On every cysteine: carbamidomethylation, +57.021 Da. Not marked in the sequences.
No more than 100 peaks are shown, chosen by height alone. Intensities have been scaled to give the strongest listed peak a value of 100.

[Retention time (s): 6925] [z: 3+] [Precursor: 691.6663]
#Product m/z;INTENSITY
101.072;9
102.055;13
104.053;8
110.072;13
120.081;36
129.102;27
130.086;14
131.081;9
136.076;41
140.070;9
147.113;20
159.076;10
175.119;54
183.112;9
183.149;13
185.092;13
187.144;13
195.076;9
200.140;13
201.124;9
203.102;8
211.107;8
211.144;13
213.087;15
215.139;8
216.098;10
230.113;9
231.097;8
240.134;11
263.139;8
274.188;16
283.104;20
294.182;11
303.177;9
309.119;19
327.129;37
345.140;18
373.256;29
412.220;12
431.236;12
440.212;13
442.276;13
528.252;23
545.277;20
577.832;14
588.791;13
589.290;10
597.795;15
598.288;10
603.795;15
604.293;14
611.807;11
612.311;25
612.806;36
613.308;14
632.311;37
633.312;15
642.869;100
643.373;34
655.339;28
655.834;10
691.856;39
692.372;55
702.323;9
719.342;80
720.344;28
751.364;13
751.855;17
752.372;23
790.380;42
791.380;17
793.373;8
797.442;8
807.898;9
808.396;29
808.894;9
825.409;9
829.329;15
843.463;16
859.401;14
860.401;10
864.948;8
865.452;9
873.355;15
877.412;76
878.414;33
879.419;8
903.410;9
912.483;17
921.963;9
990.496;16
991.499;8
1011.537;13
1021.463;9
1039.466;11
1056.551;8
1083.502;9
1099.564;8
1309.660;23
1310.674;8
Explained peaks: imm(Q) (101.072) | a1 (102.055) | imm(Y) (136.076) | y1 (175.119) | a2 (203.102) | b2-H2O (213.087) | b2 (231.097) | y2 (303.177) | b3-H2O (327.129) | b3 (345.140) | y3 (431.236) | b4-H2O (440.212) | y4-NH3 (528.252) | y4 (545.277) | y5 (632.311) | y5 isotope (633.312) | y6-NH3 (702.323) | y6 (719.342) | y6 isotope (720.344) | y7 (790.380) | y7 isotope (791.380) | y8-H2O (859.401) | y8-H2O isotope (860.401) | b7 (873.355) | y8 (877.412) | y8 isotope (878.414) | y8 2nd isotope (879.419) | y9 (990.496) | y9 isotope (991.499) | b9 (1083.502)
Candidate: ETNLLYDPLLSASSNQQR + an aluminium ion in place of three protons (+23.958 Da) (site open) - probable
From protein: Glutamyl aminopeptidase (Enpep, P16406)

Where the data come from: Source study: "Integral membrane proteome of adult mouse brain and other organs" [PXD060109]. The sample material stems from Mus musculus. Recorded for this sample: genotype: wild type; material: intestine; extract: integral membrane fraction (carbonate-extracted); time: adult. Enzyme used for proteolysis: trypsin.